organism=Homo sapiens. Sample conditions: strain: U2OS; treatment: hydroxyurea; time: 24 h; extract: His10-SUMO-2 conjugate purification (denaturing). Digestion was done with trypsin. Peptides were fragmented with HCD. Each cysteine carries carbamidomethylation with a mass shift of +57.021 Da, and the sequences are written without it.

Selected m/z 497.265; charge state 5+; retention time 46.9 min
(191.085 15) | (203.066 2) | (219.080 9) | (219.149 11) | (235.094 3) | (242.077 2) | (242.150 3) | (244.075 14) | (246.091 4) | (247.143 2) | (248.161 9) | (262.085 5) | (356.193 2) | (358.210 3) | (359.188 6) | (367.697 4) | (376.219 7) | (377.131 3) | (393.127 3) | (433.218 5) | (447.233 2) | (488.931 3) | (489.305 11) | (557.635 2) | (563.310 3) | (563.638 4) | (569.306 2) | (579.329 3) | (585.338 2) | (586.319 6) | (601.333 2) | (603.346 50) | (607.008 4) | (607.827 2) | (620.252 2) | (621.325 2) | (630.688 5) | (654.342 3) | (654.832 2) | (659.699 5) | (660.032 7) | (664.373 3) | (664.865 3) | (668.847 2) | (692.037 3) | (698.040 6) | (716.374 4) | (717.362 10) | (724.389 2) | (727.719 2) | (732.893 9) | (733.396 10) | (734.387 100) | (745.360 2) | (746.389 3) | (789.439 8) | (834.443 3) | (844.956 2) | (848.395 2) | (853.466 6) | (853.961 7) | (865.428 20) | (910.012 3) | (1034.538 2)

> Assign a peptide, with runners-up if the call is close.
VFGSDSALQIHLRSHTGERPFK - 99%

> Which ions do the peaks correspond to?
y6	733.396
y7	834.443
y10^2	607.827
y11^2	664.373
y12^2	732.893
y12^3	488.931
y13^2	789.439
y14^2	853.466
y14^3	569.306
y15^2	910.012
y15^3	607.008
y16^3	630.688
y17^3	659.699
b2	247.143
b19^3	698.040
y6-NH3	716.374
y12-NH3^2	724.389
y14-NH3^2	844.956
a2	219.149
y17^3 iso1	660.032
y14^2 iso1	853.961

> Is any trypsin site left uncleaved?
Yes, 1; the enzyme did not cut after R13.